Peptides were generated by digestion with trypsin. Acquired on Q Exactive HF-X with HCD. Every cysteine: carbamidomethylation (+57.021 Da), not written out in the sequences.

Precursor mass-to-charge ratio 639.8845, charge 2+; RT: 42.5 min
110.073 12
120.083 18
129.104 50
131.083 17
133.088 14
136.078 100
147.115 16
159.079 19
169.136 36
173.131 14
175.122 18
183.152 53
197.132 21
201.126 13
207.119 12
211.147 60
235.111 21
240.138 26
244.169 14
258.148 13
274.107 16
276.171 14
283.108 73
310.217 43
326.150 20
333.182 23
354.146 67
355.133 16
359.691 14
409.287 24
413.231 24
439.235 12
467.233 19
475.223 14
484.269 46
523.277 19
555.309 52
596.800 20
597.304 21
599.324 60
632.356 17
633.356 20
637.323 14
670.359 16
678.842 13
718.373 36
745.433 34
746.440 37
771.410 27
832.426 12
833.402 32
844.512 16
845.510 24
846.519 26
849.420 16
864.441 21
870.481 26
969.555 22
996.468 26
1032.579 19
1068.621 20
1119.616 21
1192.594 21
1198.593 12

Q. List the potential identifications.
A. PIVVVTAPGPGSGK (confident, 99%)

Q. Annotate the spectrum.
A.
mz,ion
147.115,y1
599.324,y7
670.359,y8
771.410,y9
870.481,y10
969.555,y11
1068.621,y12
211.147,b2
310.217,b3
409.287,b4
129.104,y1-H2O
183.152,a2

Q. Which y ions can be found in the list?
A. y1, y7, y8, y9, y10, y11 and y12.

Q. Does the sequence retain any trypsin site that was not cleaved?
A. None.